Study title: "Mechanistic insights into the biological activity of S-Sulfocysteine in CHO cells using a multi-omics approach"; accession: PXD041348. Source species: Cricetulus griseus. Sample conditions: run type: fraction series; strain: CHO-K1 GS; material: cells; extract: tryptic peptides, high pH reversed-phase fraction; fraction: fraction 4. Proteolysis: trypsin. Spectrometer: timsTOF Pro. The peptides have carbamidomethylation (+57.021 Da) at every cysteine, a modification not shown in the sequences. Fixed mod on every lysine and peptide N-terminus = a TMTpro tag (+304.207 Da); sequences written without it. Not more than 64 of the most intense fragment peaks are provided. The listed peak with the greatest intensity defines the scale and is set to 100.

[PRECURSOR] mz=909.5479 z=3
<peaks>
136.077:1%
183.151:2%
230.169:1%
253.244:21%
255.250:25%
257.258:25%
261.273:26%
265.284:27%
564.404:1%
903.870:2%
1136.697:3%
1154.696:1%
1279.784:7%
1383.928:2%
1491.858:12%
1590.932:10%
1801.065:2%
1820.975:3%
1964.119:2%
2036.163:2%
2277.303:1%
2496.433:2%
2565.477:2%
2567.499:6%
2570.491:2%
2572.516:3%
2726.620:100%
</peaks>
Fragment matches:
y_2 +LK 564.404
y_7 1136.697
b_6 1279.784
b_8 +PD 1491.858
b_9 +V 1590.932
b_11 +PL 1801.065
b_12 +Y 1964.119
precursor-NH3+++ 903.870
precursor 2726.620
imm(Y) 136.077
Potential peptides:
1) DIVNTKPDVPLYAQLK - strong
Mods: only the fixed ones
Molecular formula: C107[13C]21H211N23[15N]6O34
Calculated monoisotopic mass: 2725.6200 Da
Precursor mass error: +0.7 ppm
Share of listed intensity explained: 48%
Bond coverage: 6 of 15
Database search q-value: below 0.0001
Stretches of unproven order: D1-K6, P7-D8, P10-L11, A13-Q14, L15-K16